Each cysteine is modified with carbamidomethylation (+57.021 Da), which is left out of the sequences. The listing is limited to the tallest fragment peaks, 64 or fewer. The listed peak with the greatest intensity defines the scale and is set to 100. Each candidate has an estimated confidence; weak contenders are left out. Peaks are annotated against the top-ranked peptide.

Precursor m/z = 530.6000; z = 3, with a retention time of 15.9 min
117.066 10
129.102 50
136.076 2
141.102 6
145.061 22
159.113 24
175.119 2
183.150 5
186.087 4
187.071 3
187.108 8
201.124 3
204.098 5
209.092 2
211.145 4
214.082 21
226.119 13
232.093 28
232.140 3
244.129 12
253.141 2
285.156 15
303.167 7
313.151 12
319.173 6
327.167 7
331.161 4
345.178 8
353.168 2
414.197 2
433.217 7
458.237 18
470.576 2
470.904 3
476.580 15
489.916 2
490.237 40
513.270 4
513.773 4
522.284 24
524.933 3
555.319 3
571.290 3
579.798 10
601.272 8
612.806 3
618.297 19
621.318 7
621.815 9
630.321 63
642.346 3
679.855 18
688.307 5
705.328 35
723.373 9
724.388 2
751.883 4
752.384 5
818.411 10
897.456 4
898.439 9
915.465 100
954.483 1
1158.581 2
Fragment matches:
m/z 175.119: y1
m/z 232.140: y2
m/z 319.173: y3
m/z 433.217: y4
m/z 490.237: y5
m/z 618.297: y6
m/z 705.328: y7
m/z 353.168: y7++
m/z 818.411: y8
m/z 915.465: y9
m/z 458.237: y9++
m/z 522.284: y10++
m/z 1158.581: y11
m/z 579.798: y11++
m/z 630.321: y12++
m/z 679.855: y13++
m/z 723.373: y14++
m/z 751.883: y15++
m/z 145.061: b2
m/z 232.093: b3
m/z 331.161: b4
m/z 601.272: y6-NH3
m/z 688.307: y7-NH3
m/z 897.456: y9-H2O
m/z 898.439: y9-NH3
m/z 513.773: y10-NH3++
m/z 571.290: y11-NH3++
m/z 621.318: y12-H2O++
m/z 214.082: b3-H2O
m/z 313.151: b4-H2O
m/z 414.197: b5-H2O
m/z 954.483: b10-H2O
m/z 117.066: a2
m/z 204.098: a3
m/z 303.167: a4
m/z 159.113: internal-SV-CO
m/z 183.150: internal-PL-CO
m/z 186.087: internal-QG
m/z 187.108: internal-SV
m/z 201.124: internal-VT
m/z 211.145: internal-PL
m/z 244.129: internal-DK
m/z 327.167: internal-TDK-H2O
m/z 345.178: internal-TDK
m/z 621.815: y12-H2O++ isotope
m/z 752.384: y15++ isotope
Rank 1: SGSVTDKPLSQGNSGR
Match confidence: 99%
Other contenders: -
Modifications: none
Calculated monoisotopic mass: 1588.7805 Da
Share of listed intensity explained: 82%
Bonds covered: 15 of 15
From protein: SPARC-related modular calcium-binding protein 1 (SMOC1, Q9H4F8)
Protein's organism: Homo sapiens
Observed mass: 1588.778 Da
Residues the ladder does not order: none

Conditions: The sample originates from Homo sapiens. Fragmentation mode: HCD.